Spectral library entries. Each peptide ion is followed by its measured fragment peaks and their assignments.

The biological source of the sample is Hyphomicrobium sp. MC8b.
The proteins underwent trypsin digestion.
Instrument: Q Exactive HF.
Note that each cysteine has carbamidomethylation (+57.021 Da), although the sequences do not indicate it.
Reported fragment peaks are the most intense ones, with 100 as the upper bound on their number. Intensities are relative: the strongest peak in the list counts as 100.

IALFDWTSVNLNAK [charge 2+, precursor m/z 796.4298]
110.07 8
120.08 35 Imm-F
129.10 24 y1-H2O
130.07 6
131.08 4
136.08 18
143.12 36
147.11 16 y1
157.13 36 a2
158.09 4
159.08 16
159.09 14 Imm-W
169.13 4
171.11 25
175.12 20
183.11 9
183.15 6
185.09 7
185.13 83 b2
185.16 6
187.07 7
187.14 100
197.13 9
200.10 4
200.14 8 y2-H2O
201.12 9 y2-NH3
203.12 6
211.14 6
213.16 6
215.14 47
218.15 11 y2
228.14 13
229.12 5
231.12 7
233.16 14
240.14 8
242.15 15
253.19 10
254.15 9
258.11 11
258.15 6
261.16 7
283.14 6
284.13 4
284.16 26
286.14 9
289.19 10
298.21 17 b3
302.11 4
302.18 11
315.17 7 y3-NH3
318.11 6
332.19 20 y3
341.18 4
355.20 21
357.18 20
360.20 4
376.19 13 int(LFD)
385.25 8
389.15 6
401.22 6
404.21 12
414.24 7
445.28 11 b4
456.24 6
472.27 4
488.22 21
515.25 8
523.26 11
535.25 26
542.29 6 b5-H2O
559.33 16 y5
577.27 8
587.28 13
619.25 6
634.33 17
636.34 7
658.39 4 y6
684.42 9
718.33 7
745.43 20 y7
765.36 26
799.42 10
846.47 25 y8
864.43 20
900.44 4
912.53 7
935.47 22
1006.50 13
1013.57 8
1032.55 17 y9
1121.53 35
1142.62 13
1147.57 14 b10
1183.58 7
1220.60 14
1241.68 9
1291.64 4
1294.64 7 y11
1378.66 14
Chance of being right: 99%

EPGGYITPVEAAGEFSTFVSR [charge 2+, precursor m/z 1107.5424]
155.08 2 int(PG)
169.13 5 int(PV-CO)
175.12 6 y1
181.10 1
184.11 2
193.10 1
197.13 5 int(PV)
199.11 3 a2
209.09 6 b2-H2O
211.14 1
212.10 5 int(PGG)
215.14 5 int(IT)
227.10 1 b2
229.13 2
238.12 6
244.17 2
249.16 2
250.12 7
262.15 4 y2
266.11 3 b3-H2O
278.11 7 int(GGY)
284.12 2 b3
295.14 21
298.18 2 int(TPV)
303.18 2
323.13 41 b4-H2O
326.17 5 int(PVE)
347.17 9
360.19 1 int(YIT-H2O)
361.22 3 y3
375.17 10 int(PGGY)
378.20 2 int(YIT)
379.16 2
391.20 1 int(GGYI)
392.20 1
397.21 4 int(PVEA)
413.18 2
418.20 1
435.23 2
441.18 2
458.20 44
460.26 3
468.25 2 int(PVEAA)
476.21 5 a5
486.20 33 b5-H2O
488.25 4 int(PGGYI)
492.25 2
504.21 7 b5
508.29 4 y4
571.29 5
572.28 2
581.27 2
587.25 2
589.30 6 a6
599.28 3 b6-H2O
609.34 4 y5
617.29 3 b6
654.31 2
680.37 5
682.31 2
700.33 8 b7-H2O
718.34 3 b7
801.35 8
802.34 3
810.39 2
810.89 2
817.37 2
843.44 11 y7
888.41 1
972.47 3 y8
997.47 4
1029.50 15 y9
1100.53 13 y10
1160.53 2
1171.57 20 y11
1282.60 2 y12-H2O
1300.61 16 y12
1399.69 5 y13
1452.72 1
1453.71 1
1478.73 6 y14-H2O
1496.74 100 y14
1499.72 3
1536.74 1
1553.76 11
1579.77 3 y15-H2O
1580.76 3 y15-NH3
1597.78 33 y15
1620.75 2
1666.83 1
1710.87 12 y16
1731.86 2
1873.92 2 y17
1987.98 1 y19
Chance of being right: 99%